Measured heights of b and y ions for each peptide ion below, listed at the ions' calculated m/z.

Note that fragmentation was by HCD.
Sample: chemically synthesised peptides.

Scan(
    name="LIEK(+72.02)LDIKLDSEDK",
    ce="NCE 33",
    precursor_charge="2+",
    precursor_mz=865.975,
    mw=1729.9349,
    data=[
    (147.1128,35,"y1+"),
    (227.1754,62,"b2+"),
    (262.1397,47,"y2+"),
    (356.2180,20,"b3+"),
    (478.2144,53,"y4+"),
    (556.3341,35,"b4+"),
    (593.2413,27,"y5+"),
    (688.3694,26,"y11++"),
    (706.3254,43,"y6+"),
    (752.8907,33,"y12++"),
    (784.4451,21,"b6+"),
    (809.4327,25,"y13++"),
    (834.4203,71,"y7+"),
    (947.5044,61,"y8+"),
    (1062.5314,100,"y9+"),
    (1175.6154,79,"y10+"),
    (1253.7351,11,"b10+"),
    (1375.7314,42,"y11+"),
    (1504.7740,60,"y12+"),
    (1584.8367,7,"b13+")
]
)

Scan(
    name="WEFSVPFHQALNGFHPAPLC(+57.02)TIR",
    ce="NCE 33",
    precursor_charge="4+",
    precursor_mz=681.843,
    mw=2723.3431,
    data=[
    (175.1190,8,"y1+"),
    (288.2030,5,"y2+"),
    (316.1292,20,"b2+"),
    (380.2127,12,"y6++"),
    (389.2507,2,"y3+"),
    (415.7313,1,"y7++"),
    (464.2577,8,"y8++"),
    (532.7871,6,"y9++"),
    (549.2814,3,"y4+"),
    (611.3177,14,"y16+++"),
    (634.8320,2,"y11++"),
    (660.3405,5,"y17+++"),
    (691.8535,4,"y12++"),
    (692.6914,26,"y18+++"),
    (725.7142,5,"y19+++"),
    (748.3956,4,"y13++"),
    (759.4182,39,"y6+"),
    (783.9141,14,"y14++"),
    (803.7477,5,"y21+++"),
    (830.4553,10,"y7+"),
    (847.9434,9,"y15++"),
    (916.4728,8,"y16++"),
    (927.5081,100,"y8+"),
    (990.0071,5,"y17++"),
    (1038.5334,27,"y18++"),
    (1064.5670,8,"y9+"),
    (1268.6569,4,"y11+"),
    (1269.6392,2,"y22++"),
    (1382.6997,4,"y12+"),
    (1495.7838,3,"y13+"),
    (1566.8209,4,"y14+")
]
)

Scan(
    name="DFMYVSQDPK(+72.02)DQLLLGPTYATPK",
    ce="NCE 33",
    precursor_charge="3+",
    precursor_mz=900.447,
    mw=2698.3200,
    data=[
    (147.1128,26,"y1+"),
    (244.1656,46,"y2+"),
    (263.1026,57,"b2+"),
    (345.2133,11,"y3+"),
    (389.2107,5,"y7++"),
    (394.1431,58,"b3+"),
    (416.2504,5,"y4+"),
    (530.8055,6,"y10++"),
    (557.2064,34,"b4+"),
    (579.3137,12,"y5+"),
    (656.2748,23,"b5+"),
    (680.3614,4,"y6+"),
    (743.3069,12,"b6+"),
    (777.4141,35,"y7+"),
    (834.4356,100,"y8+"),
    (857.4747,10,"y15++"),
    (871.3655,20,"b7+"),
    (947.5197,62,"y9+"),
    (1060.6038,35,"y10+"),
    (1173.6877,11,"y11+"),
    (1416.7733,8,"y13+")
]
)

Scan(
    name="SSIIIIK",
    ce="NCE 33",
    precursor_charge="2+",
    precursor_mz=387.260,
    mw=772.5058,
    data=[
    (147.1128,67,"y1+"),
    (175.0713,31,"b2+"),
    (243.6861,1,"y4++"),
    (260.1969,100,"y2+"),
    (288.1554,11,"b3+"),
    (373.2809,54,"y3+"),
    (401.2395,4,"b4+"),
    (486.3650,49,"y4+"),
    (599.4490,26,"y5+"),
    (686.4811,10,"y6+")
]
)

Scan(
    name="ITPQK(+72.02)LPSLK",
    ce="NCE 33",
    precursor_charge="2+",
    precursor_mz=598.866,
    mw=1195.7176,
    data=[
    (147.1128,11,"y1+"),
    (215.1390,13,"b2+"),
    (260.1969,5,"y2+"),
    (312.1918,1,"b3+"),
    (347.2289,3,"y3+"),
    (443.2738,3,"y7++"),
    (444.2816,34,"y4+"),
    (491.8002,100,"y8++"),
    (542.3240,5,"y9++"),
    (557.3657,11,"y5+"),
    (640.3665,2,"b5+"),
    (757.4818,23,"y6+"),
    (885.5404,12,"y7+"),
    (982.5931,42,"y8+"),
    (1083.6409,2,"y9+")
]
)

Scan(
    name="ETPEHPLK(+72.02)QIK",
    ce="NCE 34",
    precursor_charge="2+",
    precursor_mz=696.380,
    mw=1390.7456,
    data=[
    (147.1128,16,"y1+"),
    (231.0975,6,"b2+"),
    (260.1969,10,"y2+"),
    (346.1559,3,"b6++"),
    (388.2554,6,"y3+"),
    (399.7578,5,"y6++"),
    (468.2873,30,"y7++"),
    (532.8086,2,"y8++"),
    (581.3350,54,"y9++"),
    (588.3715,10,"y4+"),
    (594.2518,5,"b5+"),
    (631.8588,6,"y10++"),
    (691.3046,1,"b6+"),
    (701.4556,6,"y5+"),
    (798.5084,100,"y6+"),
    (804.3887,3,"b7+"),
    (935.5673,18,"y7+"),
    (1004.5048,4,"b8+"),
    (1064.6099,5,"y8+"),
    (1132.5634,5,"b9+"),
    (1161.6626,21,"y9+")
]
)

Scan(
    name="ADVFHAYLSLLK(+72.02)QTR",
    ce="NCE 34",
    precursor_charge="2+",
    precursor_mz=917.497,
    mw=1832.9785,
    data=[
    (175.1190,75,"y1+"),
    (187.0713,6,"b2+"),
    (286.1397,23,"b3+"),
    (404.2252,9,"y3+"),
    (570.2671,22,"b5+"),
    (604.3413,10,"y4+"),
    (641.3042,34,"b6+"),
    (701.3961,13,"y11++"),
    (824.4645,100,"y13++"),
    (830.5094,12,"y6+"),
    (917.5414,48,"y7+"),
    (1030.6255,34,"y8+"),
    (1193.6888,66,"y9+"),
    (1264.7260,69,"y10+"),
    (1401.7849,23,"y11+"),
    (1558.8264,13,"b13+")
]
)

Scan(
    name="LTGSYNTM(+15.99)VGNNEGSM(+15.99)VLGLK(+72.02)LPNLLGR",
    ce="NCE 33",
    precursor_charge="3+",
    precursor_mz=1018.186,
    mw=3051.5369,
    data=[
    (175.1190,22,"y1+"),
    (215.1390,11,"b2+"),
    (232.1404,18,"y2+"),
    (272.1605,3,"b3+"),
    (345.2245,10,"y3+"),
    (359.1925,4,"b4+"),
    (458.3085,4,"y4+"),
    (636.2988,3,"b6+"),
    (669.4042,100,"y6+"),
    (782.4883,46,"y7+"),
    (884.3818,5,"b8+"),
    (982.6044,43,"y8+"),
    (983.4503,22,"b9+"),
    (1095.6885,15,"y9+"),
    (1152.7100,76,"y10+"),
    (1154.5146,5,"b11+"),
    (1265.7939,32,"y11+"),
    (1364.8624,8,"y12+")
]
)